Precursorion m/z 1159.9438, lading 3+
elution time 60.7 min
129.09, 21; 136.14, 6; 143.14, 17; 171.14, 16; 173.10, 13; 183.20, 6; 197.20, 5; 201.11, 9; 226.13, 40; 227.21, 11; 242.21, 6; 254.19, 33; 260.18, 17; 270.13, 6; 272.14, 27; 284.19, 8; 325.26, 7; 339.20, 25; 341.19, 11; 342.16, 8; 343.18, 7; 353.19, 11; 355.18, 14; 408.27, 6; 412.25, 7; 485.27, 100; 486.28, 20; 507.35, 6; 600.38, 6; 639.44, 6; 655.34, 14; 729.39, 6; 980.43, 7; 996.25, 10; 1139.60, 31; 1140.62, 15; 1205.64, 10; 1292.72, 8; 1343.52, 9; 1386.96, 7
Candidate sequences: {"GITVTAYSPLGSPDRPWAKPEDPSLLEDPKIK": 0.90}
Formula: C158H249N39O49; Precursor error: -2.7 ppm; Observed mass: 3476.810 Da; Order taken from the database: G1-I2, V4-Y7, P9-R15, P16-D22, P23-L26, P29-K30, I31-K32
Ions assigned: 129.09 y1-H2O, 136.14 Imm-Y, 143.14 a2, 171.14 b2, 242.21 y2-H2O, 254.19 b3-H2O, 260.18 y2, 272.14 b3, 353.19 b4-H2O, 485.27 y4, 486.28 y4 isotope, 600.38 y5, 655.34 y17+++, 729.39 y6, 1139.60 y10, 1140.62 y10 isotope, 1343.52 y24++, 1386.96 y25++

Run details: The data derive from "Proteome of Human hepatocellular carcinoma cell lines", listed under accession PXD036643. The biological source of the sample is Homo sapiens. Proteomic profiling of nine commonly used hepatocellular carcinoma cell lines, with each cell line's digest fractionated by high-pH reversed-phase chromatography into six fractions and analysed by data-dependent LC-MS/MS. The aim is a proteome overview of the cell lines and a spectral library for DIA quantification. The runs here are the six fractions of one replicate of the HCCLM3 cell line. Proteins were subjected to digestion with trypsin. Instrument: Q Exactive HF; fragmentation: HCD. Fragment masses are of low resolution, good to about 0.5 m/z.